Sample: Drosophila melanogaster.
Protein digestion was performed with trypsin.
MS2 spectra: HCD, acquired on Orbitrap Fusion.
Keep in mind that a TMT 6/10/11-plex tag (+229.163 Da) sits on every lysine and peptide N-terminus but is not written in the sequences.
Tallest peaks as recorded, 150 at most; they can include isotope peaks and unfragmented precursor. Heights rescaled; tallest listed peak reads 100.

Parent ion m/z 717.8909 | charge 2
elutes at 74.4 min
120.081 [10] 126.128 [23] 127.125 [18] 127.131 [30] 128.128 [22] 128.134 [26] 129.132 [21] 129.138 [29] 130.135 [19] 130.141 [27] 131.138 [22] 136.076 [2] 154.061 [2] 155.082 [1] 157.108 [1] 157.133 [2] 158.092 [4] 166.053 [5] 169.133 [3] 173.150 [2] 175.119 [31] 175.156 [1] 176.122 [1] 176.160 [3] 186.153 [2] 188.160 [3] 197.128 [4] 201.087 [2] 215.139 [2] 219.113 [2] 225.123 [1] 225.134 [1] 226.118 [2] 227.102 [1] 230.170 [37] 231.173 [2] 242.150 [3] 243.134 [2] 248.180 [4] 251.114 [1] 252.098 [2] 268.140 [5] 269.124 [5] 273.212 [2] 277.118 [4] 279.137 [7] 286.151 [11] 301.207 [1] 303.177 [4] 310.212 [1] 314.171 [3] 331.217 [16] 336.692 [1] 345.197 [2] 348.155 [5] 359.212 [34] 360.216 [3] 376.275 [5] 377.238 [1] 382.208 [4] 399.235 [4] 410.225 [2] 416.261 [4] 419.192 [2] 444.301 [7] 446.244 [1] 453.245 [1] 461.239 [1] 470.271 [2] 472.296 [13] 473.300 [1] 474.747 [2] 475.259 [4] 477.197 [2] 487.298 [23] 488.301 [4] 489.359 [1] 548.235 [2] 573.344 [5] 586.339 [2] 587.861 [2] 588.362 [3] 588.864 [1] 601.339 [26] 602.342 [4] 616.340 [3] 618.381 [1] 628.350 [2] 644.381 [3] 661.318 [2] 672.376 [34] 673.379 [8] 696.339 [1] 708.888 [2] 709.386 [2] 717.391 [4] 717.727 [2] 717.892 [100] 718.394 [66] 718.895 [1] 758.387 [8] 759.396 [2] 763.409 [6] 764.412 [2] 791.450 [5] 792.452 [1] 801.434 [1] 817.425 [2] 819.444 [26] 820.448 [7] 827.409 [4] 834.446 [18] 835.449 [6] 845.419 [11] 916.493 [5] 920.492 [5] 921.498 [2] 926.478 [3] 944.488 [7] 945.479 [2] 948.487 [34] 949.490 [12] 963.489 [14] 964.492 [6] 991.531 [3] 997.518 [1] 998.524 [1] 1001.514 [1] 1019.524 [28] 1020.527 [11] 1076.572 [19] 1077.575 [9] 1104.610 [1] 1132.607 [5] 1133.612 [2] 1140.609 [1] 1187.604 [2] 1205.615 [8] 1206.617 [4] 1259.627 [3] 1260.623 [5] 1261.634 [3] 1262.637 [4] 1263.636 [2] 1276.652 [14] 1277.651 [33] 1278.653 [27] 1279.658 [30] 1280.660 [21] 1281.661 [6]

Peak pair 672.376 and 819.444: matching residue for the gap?
The separation is 147.068, consistent with phenylalanine (F) at residue mass 147.068.

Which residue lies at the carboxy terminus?
R = arginine.

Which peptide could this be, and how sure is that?
EIEAFEALQR, 0.99

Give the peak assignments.
* 175.119 = y1
* 303.177 = y2
* 416.261 = y3
* 487.298 = y4
* 616.340 = y5
* 763.409 = y6
* 382.208 = y6^2
* 834.446 = y7
* 963.489 = y8
* 1076.572 = y9
* 359.212 = b1
* 472.296 = b2
* 601.339 = b3
* 672.376 = b4
* 819.444 = b5
* 948.487 = b6
* 1019.524 = b7
* 1132.607 = b8
* 157.108 = y1-18
* 158.092 = y1-17
* 286.151 = y2-17
* 399.235 = y3-17
* 470.271 = y4-17
* 817.425 = y7-17
* 945.479 = y8-18
* 801.434 = b5-18
* 1001.514 = b7-18
* 331.217 = a1
* 444.301 = a2
* 573.344 = a3
* 644.381 = a4
* 791.450 = a5
* 920.492 = a6
* 991.531 = a7
* 1104.610 = a8
* 708.888 = precursor-18^2
* 717.892 = precursor^2
* 201.087 = int. EA
* 215.139 = int. IE-28
* 219.113 = int. AF
* 225.123 = int. IE-18
* 242.150 = int. LQ
* 243.134 = int. IE
* 277.118 = int. FE
* 314.171 = int. IEA
* 348.155 = int. EAF
* 419.192 = int. AFEA
* 461.239 = int. IEAF
* 477.197 = int. EAFE
* 120.081 = imm. F
* 230.170 = tag ion
* 126.128 = reporter
* 127.125 = reporter
* 127.131 = reporter
* 128.128 = reporter
* 128.134 = reporter
* 129.132 = reporter
* 129.138 = reporter
* 130.135 = reporter
* 130.141 = reporter
* 131.138 = reporter
* 176.122 = y1 isotope
* 231.173 = tag ion isotope
* 360.216 = b1 isotope
* 473.300 = b2 isotope
* 488.301 = y4 isotope
* 602.342 = b3 isotope
* 673.379 = b4 isotope
* 709.386 = precursor-18^2 isotope
* 718.394 = precursor^2 isotope
* 718.895 = precursor^2 2nd isotope
* 764.412 = y6 isotope
* 792.452 = a5 isotope
* 820.448 = b5 isotope
* 835.449 = y7 isotope
* 921.498 = a6 isotope
* 949.490 = b6 isotope
* 964.492 = y8 isotope
* 1020.527 = b7 isotope
* 1077.575 = y9 isotope
* 1133.612 = b8 isotope

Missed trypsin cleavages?
There are none.

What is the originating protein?
ethanolamine-phosphate cytidylyltransferase (Pect, Q9VK25), residues 376 to 385.

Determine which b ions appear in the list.
b1, b2, b3, b4, b5, b6, b7 and b8.